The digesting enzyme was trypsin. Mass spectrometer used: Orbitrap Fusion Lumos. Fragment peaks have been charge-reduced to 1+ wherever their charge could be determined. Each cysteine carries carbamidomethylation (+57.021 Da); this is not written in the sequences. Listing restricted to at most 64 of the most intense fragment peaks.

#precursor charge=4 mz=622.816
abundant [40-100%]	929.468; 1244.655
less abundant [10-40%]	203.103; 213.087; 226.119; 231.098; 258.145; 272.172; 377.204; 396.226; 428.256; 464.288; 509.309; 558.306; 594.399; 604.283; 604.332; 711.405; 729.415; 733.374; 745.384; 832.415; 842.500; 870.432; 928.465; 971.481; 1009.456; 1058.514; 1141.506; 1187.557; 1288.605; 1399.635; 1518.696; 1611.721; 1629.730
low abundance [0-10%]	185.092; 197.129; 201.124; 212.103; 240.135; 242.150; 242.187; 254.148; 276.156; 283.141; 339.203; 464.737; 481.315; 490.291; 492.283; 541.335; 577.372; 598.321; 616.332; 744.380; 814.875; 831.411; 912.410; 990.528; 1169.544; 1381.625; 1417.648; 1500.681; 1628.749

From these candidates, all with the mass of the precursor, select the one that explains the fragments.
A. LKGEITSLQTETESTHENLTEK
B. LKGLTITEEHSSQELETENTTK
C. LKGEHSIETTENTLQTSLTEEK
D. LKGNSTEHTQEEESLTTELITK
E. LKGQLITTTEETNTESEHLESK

A, sequence LKGEITSLQTETESTHENLTEK.

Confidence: 0.99
Assignments: 276.156 (y2), 377.204 (y3), 490.291 (y4), 604.332 (y5), 733.374 (y6), 870.432 (y7), 971.481 (y8), 1058.514 (y9), 1187.557 (y10), 1288.605 (y11), 1417.648 (y12), 1518.696 (y13), 242.187 (b2), 541.335 (b5), 729.415 (b7), 842.500 (b8), 258.145 (y2-H2O), 1169.544 (y10-H2O), 1399.635 (y12-H2O), 1500.681 (y13-H2O), 1628.749 (y14-H2O), 1629.730 (y14-NH3), 814.875 (y14-H2O²⁺), 711.405 (b7-H2O), 201.124 (internal-SL), 203.103 (internal-TE-CO), 213.087 (internal-TE-H2O), 231.098 (internal-TE), 242.150 (internal-LQ)